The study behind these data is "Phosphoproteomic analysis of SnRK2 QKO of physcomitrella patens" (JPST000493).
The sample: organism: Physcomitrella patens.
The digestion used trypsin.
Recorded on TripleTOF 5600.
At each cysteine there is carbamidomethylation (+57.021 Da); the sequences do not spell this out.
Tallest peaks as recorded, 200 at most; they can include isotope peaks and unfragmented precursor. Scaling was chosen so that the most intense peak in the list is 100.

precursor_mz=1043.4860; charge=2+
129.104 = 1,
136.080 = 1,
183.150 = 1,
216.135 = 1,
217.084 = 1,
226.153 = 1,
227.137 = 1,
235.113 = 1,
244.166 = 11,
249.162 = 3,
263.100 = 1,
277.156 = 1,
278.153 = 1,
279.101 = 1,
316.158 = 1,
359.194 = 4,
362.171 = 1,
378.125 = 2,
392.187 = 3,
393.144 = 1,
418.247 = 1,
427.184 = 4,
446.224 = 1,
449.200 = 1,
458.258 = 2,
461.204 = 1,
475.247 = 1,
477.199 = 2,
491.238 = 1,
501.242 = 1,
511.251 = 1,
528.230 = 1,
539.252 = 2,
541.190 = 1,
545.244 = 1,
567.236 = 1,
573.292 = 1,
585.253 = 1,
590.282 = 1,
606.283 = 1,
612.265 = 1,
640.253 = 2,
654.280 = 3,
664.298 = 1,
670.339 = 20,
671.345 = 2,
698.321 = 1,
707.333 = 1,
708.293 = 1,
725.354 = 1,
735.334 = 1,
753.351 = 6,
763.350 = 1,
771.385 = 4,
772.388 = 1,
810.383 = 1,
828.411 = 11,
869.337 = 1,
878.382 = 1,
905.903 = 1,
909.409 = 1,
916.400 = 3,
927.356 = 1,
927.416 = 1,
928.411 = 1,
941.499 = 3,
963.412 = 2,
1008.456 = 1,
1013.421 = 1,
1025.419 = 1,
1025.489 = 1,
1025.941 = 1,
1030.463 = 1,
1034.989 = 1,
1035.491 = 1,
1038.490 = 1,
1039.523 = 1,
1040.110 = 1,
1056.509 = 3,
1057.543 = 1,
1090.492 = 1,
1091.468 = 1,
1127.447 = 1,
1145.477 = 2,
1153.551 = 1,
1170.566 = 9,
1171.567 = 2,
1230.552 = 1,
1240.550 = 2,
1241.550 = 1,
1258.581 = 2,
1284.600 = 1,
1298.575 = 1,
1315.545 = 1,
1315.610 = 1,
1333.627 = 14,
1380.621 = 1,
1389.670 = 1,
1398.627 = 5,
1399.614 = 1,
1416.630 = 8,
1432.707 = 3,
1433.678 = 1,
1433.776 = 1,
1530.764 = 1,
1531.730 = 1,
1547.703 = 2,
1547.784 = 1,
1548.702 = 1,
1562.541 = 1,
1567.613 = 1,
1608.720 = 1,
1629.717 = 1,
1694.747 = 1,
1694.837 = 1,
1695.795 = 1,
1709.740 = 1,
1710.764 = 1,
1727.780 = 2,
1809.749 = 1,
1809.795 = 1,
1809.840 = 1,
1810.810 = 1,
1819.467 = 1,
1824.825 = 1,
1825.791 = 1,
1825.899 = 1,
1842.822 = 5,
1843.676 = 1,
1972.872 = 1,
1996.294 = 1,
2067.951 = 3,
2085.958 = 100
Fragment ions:
- y6+, 670.339
- y12+, 1333.627
- y2+, 244.166
- y8+, 828.411
- y11+, 1170.566
- b12+, 1416.630
- b6+, 753.351
- b16+, 1842.822
- b12-H2O+, 1398.627
- y3+, 359.194
- int. PDVD, 427.184
- y7+, 771.385
- b7+, 916.400
- y13+, 1432.707
- b3+, 392.187
- b5+, 654.280
- y9+, 941.499
- a2+, 249.162
- y10+, 1056.509
- b15+, 1727.780
- y6+ isotope, 671.345
- b10+, 1258.581
- y4+, 458.258
- b10-H2O+, 1240.550
- y11+ isotope, 1171.567
- b9+, 1145.477
- y14+, 1547.703
- int. DFDV, 477.199
- b4+, 539.252
- b8+, 1030.463
- b11+, 1315.610
- b2+, 277.156
- y16+, 1809.840
- b6-H2O+, 735.334
- int. YD, 279.101
- precursor-NH3++, 1034.989
- int. FDV, 362.171
- a6+, 725.354
- b15-H2O+, 1709.740
- b16-H2O+, 1824.825
- b16-NH3+, 1825.791
- precursor-NH3++ isotope, 1035.491
- y5+, 573.292
- y11-NH3+, 1153.551
- y7+ isotope, 772.388
- b11-NH3+, 1298.575
- y14+ isotope, 1548.702
- b8-NH3+, 1013.421
- int. YND, 393.144
- y1-H2O+, 129.104
- y2-NH3+, 227.137
- b10-H2O+ isotope, 1241.550
- y17+, 1972.872
Proposed sequence: IYDFDVYNDLGTPDVDPK
Conf.: secure, 99%
Also possible: none
Mods: none
Formula: C95H136N20O33
Calculated mass: 2084.9579 Da
Precursor error: -0.2 ppm
Share of listed intensity explained: 51%
Bonds covered: 16 of 17
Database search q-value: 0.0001
Order not shown by the fragments: P17-K18